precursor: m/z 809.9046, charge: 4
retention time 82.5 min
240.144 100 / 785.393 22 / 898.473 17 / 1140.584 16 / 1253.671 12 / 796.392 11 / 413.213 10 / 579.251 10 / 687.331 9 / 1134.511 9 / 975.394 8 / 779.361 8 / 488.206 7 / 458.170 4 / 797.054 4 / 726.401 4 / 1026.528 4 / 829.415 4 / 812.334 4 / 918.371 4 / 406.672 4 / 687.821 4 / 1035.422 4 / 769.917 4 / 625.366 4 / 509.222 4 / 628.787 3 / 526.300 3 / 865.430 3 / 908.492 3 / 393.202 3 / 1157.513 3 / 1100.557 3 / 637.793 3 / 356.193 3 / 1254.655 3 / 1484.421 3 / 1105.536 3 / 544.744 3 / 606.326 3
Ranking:
  HPEAKRMPC[Carbamidomethyl]AEDYLSVVLNQLC[Carbamidomethyl]VLHEK (0.90)
Molecular formula: C140H226N40O42S3
Calculated mass: 3235.5940 Da
Share of listed intensity explained: 35%
Source protein: Albumin (ALB, P02768)
Organism: Homo sapiens
Residues the ladder does not order: H1-M7, P8-L14, H25-K27
Peak labels:
- y6, 785.393
- y7, 898.473
- y9, 1140.584
- y10, 1253.671
- y20+++, 796.392
- y3, 413.213
- internal PC[Carbamidomethyl]AE, 458.170
- y12++, 726.401
- y8, 1026.528
- y13++, 769.917
- y5, 625.366
- y4, 526.300
- y6++, 393.202
- internal LNQ, 356.193

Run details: Source organism: Homo sapiens. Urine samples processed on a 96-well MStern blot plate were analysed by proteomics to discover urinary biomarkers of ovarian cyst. Digestion protease: trypsin. Fragmentation technique: HCD.